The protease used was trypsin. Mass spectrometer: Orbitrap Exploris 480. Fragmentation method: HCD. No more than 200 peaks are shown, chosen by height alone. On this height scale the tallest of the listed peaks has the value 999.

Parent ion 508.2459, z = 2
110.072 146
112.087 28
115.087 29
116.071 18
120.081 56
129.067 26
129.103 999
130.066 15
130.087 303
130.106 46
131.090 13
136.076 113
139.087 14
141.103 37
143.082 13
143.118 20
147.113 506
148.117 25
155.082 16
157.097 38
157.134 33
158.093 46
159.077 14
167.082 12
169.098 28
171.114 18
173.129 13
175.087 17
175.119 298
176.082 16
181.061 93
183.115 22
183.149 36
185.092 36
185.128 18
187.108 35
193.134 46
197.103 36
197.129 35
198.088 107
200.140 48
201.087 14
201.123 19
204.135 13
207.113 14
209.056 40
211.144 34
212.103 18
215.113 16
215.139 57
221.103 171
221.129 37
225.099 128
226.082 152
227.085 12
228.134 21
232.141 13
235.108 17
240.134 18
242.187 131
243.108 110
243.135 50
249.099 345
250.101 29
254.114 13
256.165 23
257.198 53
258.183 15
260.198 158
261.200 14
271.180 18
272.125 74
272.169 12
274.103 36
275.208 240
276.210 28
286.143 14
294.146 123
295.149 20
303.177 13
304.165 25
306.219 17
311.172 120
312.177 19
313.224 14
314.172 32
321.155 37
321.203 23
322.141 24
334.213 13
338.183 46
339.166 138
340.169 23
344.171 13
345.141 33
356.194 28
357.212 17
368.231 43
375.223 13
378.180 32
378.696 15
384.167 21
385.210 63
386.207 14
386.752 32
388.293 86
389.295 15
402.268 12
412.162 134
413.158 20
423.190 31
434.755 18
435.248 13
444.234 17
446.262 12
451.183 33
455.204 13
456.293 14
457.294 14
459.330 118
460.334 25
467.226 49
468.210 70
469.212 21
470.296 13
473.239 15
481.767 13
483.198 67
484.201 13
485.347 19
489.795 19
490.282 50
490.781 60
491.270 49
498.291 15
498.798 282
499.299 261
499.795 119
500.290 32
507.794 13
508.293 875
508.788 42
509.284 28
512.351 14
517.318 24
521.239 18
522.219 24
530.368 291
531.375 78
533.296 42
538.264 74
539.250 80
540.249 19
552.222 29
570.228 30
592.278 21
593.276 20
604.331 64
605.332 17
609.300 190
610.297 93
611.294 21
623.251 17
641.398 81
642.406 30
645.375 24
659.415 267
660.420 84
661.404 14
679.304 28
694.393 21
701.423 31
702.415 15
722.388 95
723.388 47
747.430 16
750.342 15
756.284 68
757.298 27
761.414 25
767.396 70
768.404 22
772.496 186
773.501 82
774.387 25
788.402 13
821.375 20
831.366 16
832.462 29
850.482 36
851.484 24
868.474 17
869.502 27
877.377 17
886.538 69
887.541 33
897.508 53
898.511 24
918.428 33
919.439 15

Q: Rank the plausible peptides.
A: (pyro)-QHYASADIK
Chance of being right: 0.99
Other contenders: nothing close

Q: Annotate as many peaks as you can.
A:
ion	m/z
immonium H	110.07
y1-H2O	129.10
y1-NH3	130.09
y1-H2O isotope	130.11
y1-NH3 isotope	131.09
immonium Y	136.08
y1	147.11
y1 isotope	148.12
a2	221.10
y2-H2O	242.19
b2	249.10
b2 isotope	250.10
y2	260.20
y2 isotope	261.20
internal SAD	274.10
internal YAS	322.14
internal ASAD	345.14
y3-H2O	357.21
y3	375.22
a3	384.17
b3	412.16
y4	446.26
a4	455.20
b4	483.20
b4 isotope	484.20
y5	533.30
b5-H2O	552.22
b5	570.23
y6	604.33
y6 isotope	605.33
y7	767.40
y7 isotope	768.40
Likely also present: QNLEAALKK [z=2] - b2 243.11, y2 275.21, b3 356.19, y3 388.29, y4 459.33, y5 530.37, y7 772.50, y8 886.54